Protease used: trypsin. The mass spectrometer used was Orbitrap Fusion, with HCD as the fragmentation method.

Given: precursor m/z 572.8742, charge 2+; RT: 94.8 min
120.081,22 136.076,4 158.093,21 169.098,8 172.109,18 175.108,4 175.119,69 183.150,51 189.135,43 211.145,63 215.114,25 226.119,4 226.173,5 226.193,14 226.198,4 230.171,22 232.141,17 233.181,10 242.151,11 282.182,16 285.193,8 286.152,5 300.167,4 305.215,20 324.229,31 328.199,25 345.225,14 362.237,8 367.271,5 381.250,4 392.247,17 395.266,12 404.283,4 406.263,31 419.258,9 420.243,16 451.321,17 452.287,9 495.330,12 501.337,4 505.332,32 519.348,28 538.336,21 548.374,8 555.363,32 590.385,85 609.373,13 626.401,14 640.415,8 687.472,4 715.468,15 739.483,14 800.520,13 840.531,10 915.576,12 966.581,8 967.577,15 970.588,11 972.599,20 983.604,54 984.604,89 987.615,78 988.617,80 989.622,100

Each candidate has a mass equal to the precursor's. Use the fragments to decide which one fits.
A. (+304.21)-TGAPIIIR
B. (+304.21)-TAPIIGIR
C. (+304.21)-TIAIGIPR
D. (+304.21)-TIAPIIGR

Answer: D, (+304.21)-TIAPIIGR. Matched b and y ions by option: 3 for A, 5 for B, 7 for C and 10 for D.

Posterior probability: 0.99
Peak identities: 158.093 = y1-17; 175.119 = y1; 215.114 = y2-17; 232.141 = y2; 282.182 = internal-IAP; 305.215 = whole tag; 324.229 = internal-PII; 328.199 = y3-17; 345.225 = y3; 381.250 = internal-PIIG; 395.266 = internal-IAPI; 406.263 = b1; 501.337 = b2-18; 519.348 = b2; 538.336 = y5-17; 555.363 = y5; 590.385 = b3; 609.373 = y6-17; 626.401 = y6; 739.483 = y7; 800.520 = b5